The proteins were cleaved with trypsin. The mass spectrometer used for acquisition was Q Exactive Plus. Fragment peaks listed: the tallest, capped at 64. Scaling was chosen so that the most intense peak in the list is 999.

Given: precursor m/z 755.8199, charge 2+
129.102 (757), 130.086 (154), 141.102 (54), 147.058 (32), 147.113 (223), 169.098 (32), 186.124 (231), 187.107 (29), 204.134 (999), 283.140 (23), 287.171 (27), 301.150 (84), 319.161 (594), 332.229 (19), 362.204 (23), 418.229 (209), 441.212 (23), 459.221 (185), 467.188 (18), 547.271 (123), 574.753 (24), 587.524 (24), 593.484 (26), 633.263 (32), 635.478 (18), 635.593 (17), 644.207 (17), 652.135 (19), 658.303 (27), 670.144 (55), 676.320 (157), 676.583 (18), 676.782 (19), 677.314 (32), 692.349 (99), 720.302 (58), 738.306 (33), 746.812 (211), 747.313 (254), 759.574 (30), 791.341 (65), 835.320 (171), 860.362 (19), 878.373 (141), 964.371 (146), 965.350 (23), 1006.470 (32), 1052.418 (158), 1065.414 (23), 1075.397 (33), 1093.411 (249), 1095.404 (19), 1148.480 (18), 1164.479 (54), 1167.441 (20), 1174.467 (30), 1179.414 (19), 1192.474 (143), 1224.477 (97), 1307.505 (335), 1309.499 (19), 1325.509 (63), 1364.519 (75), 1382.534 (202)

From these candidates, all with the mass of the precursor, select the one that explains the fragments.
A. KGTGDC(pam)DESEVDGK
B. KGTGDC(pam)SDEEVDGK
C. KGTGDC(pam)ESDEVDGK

B: KGTGDC(pam)SDEEVDGK. b and y ions matched in the spectrum: 20 for A, 24 for B and 20 for C.

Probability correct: 0.90
Labelled peaks: 129.102 y1-H2O, 130.086 y1-NH3, 147.113 y1, 169.098 b2-NH3, 186.124 b2, 187.107 y2-NH3, 204.134 y2, 287.171 b3, 301.150 y3-H2O, 319.161 y3, 418.229 y4, 441.212 b5-H2O, 459.221 b5, 547.271 y5, 633.263 b6, 658.303 y6-H2O, 676.320 y6, 720.302 b7, 746.812 precursor-H2O^2+, 747.313 precursor-NH3^2+, 791.341 y7, 835.320 b8, 860.362 y8-H2O, 878.373 y8, 964.371 b9, 1052.418 y9, 1065.414 a10, 1075.397 b10-H2O, 1093.411 b10, 1164.479 a11, 1167.441 y10, 1174.467 b11-H2O, 1192.474 b11, 1224.477 y11, 1307.505 b12, 1325.509 y12, 1364.519 b13, 1382.534 y13